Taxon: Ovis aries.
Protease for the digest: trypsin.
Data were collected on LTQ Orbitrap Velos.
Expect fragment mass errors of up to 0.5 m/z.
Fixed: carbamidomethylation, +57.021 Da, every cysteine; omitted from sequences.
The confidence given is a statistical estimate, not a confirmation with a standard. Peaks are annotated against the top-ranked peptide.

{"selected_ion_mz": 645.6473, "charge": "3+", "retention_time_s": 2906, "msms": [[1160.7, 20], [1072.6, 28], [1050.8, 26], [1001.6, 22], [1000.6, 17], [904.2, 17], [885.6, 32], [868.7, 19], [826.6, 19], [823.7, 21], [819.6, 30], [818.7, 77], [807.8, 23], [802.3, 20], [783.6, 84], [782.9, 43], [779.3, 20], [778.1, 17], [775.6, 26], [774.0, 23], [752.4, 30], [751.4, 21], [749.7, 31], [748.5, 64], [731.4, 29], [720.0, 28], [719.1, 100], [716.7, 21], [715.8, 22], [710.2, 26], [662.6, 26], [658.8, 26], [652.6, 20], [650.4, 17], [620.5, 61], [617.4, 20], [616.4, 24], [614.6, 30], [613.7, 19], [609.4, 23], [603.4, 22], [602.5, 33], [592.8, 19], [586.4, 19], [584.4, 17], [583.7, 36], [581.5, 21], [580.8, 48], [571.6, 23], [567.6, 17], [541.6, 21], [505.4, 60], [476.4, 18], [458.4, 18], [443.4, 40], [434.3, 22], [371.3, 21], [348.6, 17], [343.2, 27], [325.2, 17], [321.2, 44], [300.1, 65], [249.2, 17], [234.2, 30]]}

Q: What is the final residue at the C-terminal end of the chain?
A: Residue: lysine (K).

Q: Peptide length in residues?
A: Residues: 17.

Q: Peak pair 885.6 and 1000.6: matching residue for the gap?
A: gap=115.0; residue=aspartate (D); residue mass=115.0

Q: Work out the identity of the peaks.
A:
234.2: y2
321.2: y3
434.3: y4
505.4: y5
620.5: y6
748.5: y7
885.6: y8
443.4: y8++
1000.6: y9
1160.7: y10
580.8: y10++
719.1: y12++
782.9: y13++
818.7: y14++
583.7: y15+++
300.1: b3
371.3: b4
662.6: b6
775.6: b7
1050.8: b9
715.8: b12++
751.4: b13++
731.4: y7-NH3
749.7: y7 M+1

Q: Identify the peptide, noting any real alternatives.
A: ADLAKYICDHQDALSSK [high, 99%]

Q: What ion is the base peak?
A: The ion y12++ accounts for m/z 719.1: the last 12 residues (YICDHQDALSSK), charge 2+.

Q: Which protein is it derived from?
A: Albumin (ALB, P14639), residues 281 to 297; it is shared, with other genes numbering 1.

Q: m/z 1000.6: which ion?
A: The peak at m/z 1000.6 is assigned to y9, which represents the last 9 residues (DHQDALSSK), charge 1+.